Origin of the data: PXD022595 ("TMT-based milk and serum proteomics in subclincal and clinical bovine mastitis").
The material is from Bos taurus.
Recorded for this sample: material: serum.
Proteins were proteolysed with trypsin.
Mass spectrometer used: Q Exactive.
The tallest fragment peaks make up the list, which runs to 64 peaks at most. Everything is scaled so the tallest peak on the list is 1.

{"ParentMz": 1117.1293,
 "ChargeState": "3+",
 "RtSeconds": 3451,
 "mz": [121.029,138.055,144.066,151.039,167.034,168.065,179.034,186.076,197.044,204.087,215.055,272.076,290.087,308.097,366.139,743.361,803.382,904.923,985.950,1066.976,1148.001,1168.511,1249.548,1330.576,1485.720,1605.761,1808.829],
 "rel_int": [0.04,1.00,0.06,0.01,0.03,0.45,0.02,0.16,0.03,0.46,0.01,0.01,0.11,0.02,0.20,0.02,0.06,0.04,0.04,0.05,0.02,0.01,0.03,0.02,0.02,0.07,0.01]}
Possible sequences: unassigned